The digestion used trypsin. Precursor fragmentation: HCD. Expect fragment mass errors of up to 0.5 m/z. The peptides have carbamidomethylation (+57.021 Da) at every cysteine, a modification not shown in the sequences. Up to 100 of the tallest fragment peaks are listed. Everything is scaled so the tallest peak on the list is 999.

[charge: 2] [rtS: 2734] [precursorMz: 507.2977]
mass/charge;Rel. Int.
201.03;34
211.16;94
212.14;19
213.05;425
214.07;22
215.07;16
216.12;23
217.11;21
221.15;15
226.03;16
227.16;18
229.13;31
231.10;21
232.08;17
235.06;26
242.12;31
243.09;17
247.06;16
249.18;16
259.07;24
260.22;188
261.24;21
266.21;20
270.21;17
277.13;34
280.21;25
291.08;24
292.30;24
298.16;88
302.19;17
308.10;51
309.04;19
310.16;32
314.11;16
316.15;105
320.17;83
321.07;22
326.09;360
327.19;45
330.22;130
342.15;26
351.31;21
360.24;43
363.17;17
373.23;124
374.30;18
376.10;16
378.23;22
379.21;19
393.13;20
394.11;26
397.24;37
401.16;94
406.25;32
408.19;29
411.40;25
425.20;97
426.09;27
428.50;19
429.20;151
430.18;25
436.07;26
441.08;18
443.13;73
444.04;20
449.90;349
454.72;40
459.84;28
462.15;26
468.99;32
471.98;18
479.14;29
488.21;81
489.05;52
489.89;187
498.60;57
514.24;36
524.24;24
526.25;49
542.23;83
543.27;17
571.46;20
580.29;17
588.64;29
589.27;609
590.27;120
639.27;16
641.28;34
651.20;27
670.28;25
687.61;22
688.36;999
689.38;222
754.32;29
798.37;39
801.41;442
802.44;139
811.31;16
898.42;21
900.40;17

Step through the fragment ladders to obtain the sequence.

Precursor: m/z 507.2977; charge: 2+; neutral mass: 1012.581 Da.

y fragments, read from the C-terminus, starting with one water and one proton (19.018):
y2 260.22: +241.20 = possibly K/Q + L/I (order not shown)
y3 373.23: +113.01 = L/I
y4 488.21: +114.98 = D
y5 589.27: +101.06 = T
y6 688.36: +99.09 = V
y7 801.41: +113.05 = L/I
y8 898.42: +97.01 = P
Gap from the last y ion to MH+: 115.17 = D

b ladder from the N-terminus, baseline proton = 1.007:
b2 213.05: +212.04 = possibly D + P, or L/I + V (order not shown)
b3 326.09: +113.04 = L/I
b4 425.20: +99.11 = V
b5 526.25: +101.05 = T
b6 641.28: +115.03 = D
b7 754.32: +113.04 = L/I
MH+ less water exceeds the last b ion by 241.26, corresponding to possibly K/Q + L/I (order not shown)

What the steps support is DPLVTDL[gap 241.20]; they leave the rest open. Each L may be isoleucine.

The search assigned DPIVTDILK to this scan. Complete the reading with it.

The gap of 241.20 is LK, calculated 241.179.
Peptide mass: 1012.580 Da (calculated).

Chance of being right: 99%
Annotation: b2 (213.05) | y2-H2O (242.12) | y2 (260.22) | a3 (298.16) | b3-H2O (308.10) | b3 (326.09) | y3 (373.23) | y3 13C (374.30) | y7(2+) (401.16) | b4 (425.20) | b4 13C (426.09) | y8(2+) (449.90) | y4 (488.21) | b5 (526.25) | y5 (589.27) | y5 13C (590.27) | b6 (641.28) | y6 (688.36) | y6 13C (689.38) | b7 (754.32) | y7 (801.41) | y7 13C (802.44) | y8 (898.42)